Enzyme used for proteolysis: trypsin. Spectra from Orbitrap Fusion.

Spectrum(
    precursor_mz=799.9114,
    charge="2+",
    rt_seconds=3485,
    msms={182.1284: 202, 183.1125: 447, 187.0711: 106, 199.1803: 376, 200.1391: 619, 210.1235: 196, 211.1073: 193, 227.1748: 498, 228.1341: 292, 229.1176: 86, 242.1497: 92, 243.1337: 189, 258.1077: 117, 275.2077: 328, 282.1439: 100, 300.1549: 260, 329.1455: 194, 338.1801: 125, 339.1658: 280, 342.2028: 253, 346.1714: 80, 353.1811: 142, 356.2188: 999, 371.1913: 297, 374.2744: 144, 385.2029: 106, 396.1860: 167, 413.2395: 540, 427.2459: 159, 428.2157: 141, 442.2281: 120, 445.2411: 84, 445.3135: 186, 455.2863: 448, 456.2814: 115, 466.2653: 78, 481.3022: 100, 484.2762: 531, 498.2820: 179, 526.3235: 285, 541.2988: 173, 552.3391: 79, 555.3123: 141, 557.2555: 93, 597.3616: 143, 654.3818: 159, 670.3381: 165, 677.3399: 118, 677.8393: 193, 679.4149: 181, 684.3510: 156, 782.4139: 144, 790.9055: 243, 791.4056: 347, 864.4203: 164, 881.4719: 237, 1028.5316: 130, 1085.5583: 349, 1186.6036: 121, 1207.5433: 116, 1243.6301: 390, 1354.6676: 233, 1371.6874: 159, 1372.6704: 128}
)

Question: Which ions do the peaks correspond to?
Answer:
a(2) 200.1391
b(2)-H2O 210.1235
b(2)-NH3 211.1073
b(2) 228.1341
y(2) 275.2077
b(3)-H2O 338.1801
b(3)-NH3 339.1658
y(3) 374.2744
b(4)-NH3 396.1860
y(4) 445.3135
y(13)-H2O 2+ 677.3399
y(13)-NH3 2+ 677.8393
y(6) 679.4149
p-H2O 2+ 790.9055
p-NH3 2+ 791.4056
y(8) 881.4719
y(9) 1028.5316
y(10) 1085.5583
y(11) 1186.6036
b(12)-H2O 1207.5433
y(12) 1243.6301
y(13)-NH3 1354.6676
y(13) 1371.6874

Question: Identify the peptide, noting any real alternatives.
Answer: QVQGTGFSDAYAVKK
ID confidence: 99%

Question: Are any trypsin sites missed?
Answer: Missed cleavage count: 1; located after K14.